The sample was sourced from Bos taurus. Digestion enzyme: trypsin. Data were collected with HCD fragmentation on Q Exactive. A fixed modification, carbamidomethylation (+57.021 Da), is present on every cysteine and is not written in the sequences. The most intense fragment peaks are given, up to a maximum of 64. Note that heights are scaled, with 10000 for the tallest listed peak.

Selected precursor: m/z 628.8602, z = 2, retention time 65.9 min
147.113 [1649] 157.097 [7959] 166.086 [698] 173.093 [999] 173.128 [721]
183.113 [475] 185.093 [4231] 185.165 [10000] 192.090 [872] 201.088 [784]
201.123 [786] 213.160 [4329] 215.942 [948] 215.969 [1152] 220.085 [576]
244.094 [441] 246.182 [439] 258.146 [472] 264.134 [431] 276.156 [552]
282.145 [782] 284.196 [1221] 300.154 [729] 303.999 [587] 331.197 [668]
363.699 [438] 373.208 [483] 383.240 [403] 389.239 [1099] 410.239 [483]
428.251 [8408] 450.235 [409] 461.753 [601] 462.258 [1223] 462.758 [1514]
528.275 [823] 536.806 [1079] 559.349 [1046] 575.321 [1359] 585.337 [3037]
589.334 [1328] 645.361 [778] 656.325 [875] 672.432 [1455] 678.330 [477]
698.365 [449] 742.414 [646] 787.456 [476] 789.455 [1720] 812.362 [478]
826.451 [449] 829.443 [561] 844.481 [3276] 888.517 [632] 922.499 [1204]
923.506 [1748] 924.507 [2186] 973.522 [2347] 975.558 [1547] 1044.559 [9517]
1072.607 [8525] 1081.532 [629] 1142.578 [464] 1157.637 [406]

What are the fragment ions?
147.113 y1, 185.165 a2, 213.160 b2, 258.146 y2-H2O, 276.156 y2, 284.196 b3, 389.239 y3, 559.349 y5, 672.432 y6, 698.365 b7, 787.456 y7, 844.481 y8, 973.522 y9, 1044.559 y10, 1157.637 y11

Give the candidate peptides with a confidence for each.
VIAEGDLGIIEK (0.99)
Probably co-isolated: SPPSVTLFPPSK, 2+, precursor 628.85. Ions: 185.093 b2, 282.145 b3, 331.197 y3, 428.251 y4, 575.321 y5, 789.455 y7, 829.443 b8, 888.517 y8, 975.558 y9, 1072.607 y10